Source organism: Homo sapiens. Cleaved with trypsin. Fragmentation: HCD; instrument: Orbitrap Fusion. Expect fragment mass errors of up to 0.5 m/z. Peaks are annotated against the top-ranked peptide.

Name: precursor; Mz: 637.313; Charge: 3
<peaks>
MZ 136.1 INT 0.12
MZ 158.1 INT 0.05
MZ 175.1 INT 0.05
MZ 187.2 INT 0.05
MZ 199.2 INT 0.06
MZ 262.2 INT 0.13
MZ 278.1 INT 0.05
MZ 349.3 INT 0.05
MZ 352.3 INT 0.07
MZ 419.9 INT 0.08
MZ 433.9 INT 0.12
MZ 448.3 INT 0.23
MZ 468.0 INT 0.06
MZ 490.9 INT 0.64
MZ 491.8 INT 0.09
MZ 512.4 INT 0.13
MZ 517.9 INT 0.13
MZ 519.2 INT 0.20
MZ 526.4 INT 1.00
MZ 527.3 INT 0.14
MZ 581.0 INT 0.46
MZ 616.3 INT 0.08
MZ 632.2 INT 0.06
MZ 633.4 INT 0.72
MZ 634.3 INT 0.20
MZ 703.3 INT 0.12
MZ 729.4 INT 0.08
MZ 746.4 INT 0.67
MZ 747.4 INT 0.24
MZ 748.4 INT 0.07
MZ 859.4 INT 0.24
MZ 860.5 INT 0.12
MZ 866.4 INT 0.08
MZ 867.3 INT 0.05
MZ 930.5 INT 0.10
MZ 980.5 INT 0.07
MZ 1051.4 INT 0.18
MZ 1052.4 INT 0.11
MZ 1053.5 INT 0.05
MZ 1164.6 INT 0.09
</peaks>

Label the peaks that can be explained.
175.1 = y(1) +R; 262.2 = y(2) +S; 448.3 = y(4) +GE; 519.2 = y(5) +A; 633.4 = y(6) +N; 746.4 = y(7) +L; 859.4 = y(8) +L; 930.5 = y(9) +A; 632.2 = b(6); 703.3 = b(7) +A; 352.3 = b(7) 2+; 866.4 = b(8) +Y; 433.9 = b(8) 2+; 980.5 = b(9) +N; 490.9 = b(9) 2+; 1051.4 = b(10) +A; 526.4 = b(10) 2+; 1164.6 = b(11) +L; 158.1 = y(1)-NH3; 616.3 = y(6)-NH3; 729.4 = y(7)-NH3; 136.1 = imm. Y; 634.3 = y(6) isotope; 747.4 = y(7) isotope; 860.5 = y(8) isotope; 867.3 = b(8) isotope; 1052.4 = b(10) isotope

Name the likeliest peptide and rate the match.
1) AGHHQTAYNALLNAGESR, probability 99%

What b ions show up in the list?
b6, b7, b8, b9, b10 and b11.

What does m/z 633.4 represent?
m/z 633.4 is labelled y(6), which refers to the last 6 residues (NAGESR), charge 1+.